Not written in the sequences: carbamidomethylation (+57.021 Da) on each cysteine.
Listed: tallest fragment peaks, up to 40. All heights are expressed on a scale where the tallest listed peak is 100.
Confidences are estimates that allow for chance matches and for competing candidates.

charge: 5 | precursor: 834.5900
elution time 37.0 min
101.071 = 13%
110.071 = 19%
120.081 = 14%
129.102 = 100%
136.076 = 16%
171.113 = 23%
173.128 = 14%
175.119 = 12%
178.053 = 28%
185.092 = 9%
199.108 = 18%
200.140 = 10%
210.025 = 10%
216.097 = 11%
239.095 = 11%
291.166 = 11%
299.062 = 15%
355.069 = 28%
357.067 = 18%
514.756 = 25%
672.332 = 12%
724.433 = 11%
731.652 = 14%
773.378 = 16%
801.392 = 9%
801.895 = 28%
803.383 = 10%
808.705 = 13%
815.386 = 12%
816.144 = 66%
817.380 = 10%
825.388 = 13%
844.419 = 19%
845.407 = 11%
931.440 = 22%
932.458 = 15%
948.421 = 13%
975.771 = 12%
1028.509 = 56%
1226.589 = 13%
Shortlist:
- AKDSGKSEESSHYSTEKESEKTAESQTPTPSATSFFSGK with an M+1 precursor: 0.60
Identified fragments:
101.071 = 13% imm Q
110.071 = 19% imm H
120.081 = 14% imm F
129.102 = 100% y1-H2O
136.076 = 16% imm Y
171.113 = 23% ?
173.128 = 14% ?
175.119 = 12% ?
178.053 = 28% ?
185.092 = 9% ?
199.108 = 18% ?
200.140 = 10% b2
210.025 = 10% ?
216.097 = 11% ?
239.095 = 11% ?
291.166 = 11% y3
299.062 = 15% ?
355.069 = 28% ?
357.067 = 18% ?
514.756 = 25% y10++
672.332 = 12% y6
724.433 = 11% ?
731.652 = 14% ?
773.378 = 16% y7
801.392 = 9% ?
801.895 = 28% ?
803.383 = 10% b8
808.705 = 13% ?
815.386 = 12% ?
816.144 = 66% ?
817.380 = 10% ?
825.388 = 13% ?
844.419 = 19% y8
845.407 = 11% ?
931.440 = 22% y9
932.458 = 15% ?
948.421 = 13% ?
975.771 = 12% ?
1028.509 = 56% y10
1226.589 = 13% y12

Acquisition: The sample is from Homo sapiens. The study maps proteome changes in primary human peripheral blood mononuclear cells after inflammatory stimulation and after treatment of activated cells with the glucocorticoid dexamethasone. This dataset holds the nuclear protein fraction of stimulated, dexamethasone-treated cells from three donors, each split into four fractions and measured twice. Experimental condition: material: peripheral blood mononuclear cells; treatment: inflammatory stimulation plus dexamethasone; extract: nuclear proteins; method: Q Exactive LC-MS/MS. The proteins were cleaved with trypsin. The method of fragmentation was HCD.